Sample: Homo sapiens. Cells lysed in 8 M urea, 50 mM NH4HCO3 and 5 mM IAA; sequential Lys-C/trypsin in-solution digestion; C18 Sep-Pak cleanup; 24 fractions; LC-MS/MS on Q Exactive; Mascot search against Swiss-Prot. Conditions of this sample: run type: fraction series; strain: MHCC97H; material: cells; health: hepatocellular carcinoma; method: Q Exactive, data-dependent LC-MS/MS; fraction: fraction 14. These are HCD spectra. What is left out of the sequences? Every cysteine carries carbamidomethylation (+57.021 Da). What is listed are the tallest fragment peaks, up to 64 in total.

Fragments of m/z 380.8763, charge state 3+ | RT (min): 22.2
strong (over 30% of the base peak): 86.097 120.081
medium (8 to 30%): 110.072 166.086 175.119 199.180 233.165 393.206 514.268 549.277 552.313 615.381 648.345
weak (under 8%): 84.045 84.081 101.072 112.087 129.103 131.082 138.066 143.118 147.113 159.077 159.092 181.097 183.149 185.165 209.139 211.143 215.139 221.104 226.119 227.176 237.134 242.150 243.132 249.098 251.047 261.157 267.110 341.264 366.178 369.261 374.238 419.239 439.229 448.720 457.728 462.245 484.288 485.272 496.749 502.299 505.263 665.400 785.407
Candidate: ILEHVSTWR
Estimated confidence: 99%
Modified residues: none
Formula: C52H81N15O14
Organism: Homo sapiens
Measured neutral mass: 1139.607 Da
Fragment annotation: y1 +R = 175.119; y3 +TW = 462.245; y4 +S = 549.277; y5 +V = 648.345; y6 +H = 785.407; y6 2+ = 393.206; y7 2+ +E = 457.728; y8 2+ +L = 514.268; b2 +IL = 227.176; y7-H2O 2+ = 448.720; y8-H2O 2+ = 505.263; a2 = 199.180; int HV-CO = 209.139; int LE-CO = 215.139; int HV = 237.134; int LE = 243.132; int EH-H2O = 249.098; int EH = 267.110; int EHV = 366.178; immonium E-H2O = 84.045; immonium L/I = 86.097; immonium H = 110.072; immonium R-NH3 = 112.087; immonium W = 159.092